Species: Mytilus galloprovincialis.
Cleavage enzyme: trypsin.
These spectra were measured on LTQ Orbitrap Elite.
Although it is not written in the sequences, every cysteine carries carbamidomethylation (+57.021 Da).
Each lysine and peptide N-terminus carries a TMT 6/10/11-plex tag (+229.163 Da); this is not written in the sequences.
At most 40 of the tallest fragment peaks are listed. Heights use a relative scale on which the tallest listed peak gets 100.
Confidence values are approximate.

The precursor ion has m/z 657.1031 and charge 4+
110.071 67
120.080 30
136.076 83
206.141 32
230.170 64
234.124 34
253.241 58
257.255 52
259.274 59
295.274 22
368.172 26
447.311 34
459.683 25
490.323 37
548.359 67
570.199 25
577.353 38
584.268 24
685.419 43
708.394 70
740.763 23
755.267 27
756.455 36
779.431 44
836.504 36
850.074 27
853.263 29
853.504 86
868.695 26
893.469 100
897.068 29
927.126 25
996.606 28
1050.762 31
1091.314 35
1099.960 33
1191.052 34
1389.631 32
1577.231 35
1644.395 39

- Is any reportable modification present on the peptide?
  No, none.

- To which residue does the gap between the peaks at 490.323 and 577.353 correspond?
  Gap 87.030: serine (S), residue mass 87.032.

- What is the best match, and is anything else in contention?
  {"LFSMANYENVINFPAHTAK": 0.99}

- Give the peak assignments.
  110.07 = imm(H), 120.08 = imm(F), 136.08 = imm(Y), 230.17 = whole tag, 447.31 = y2, 490.32 = b2, 548.36 = y3, 577.35 = b3, 685.42 = y4, 708.39 = b4, 756.46 = y5, 779.43 = b5, 853.50 = y6, 893.47 = b6

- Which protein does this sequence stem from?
  Actin-interacting protein 1 (MGAL_10B076930, A0A8B6HDB4), residues 510 to 528.

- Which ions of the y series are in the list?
  y2, y3, y4, y5 and y6.

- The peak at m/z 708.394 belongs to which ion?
  The ion b4 accounts for m/z 708.394: the first 4 residues (LFSM), charge 1+.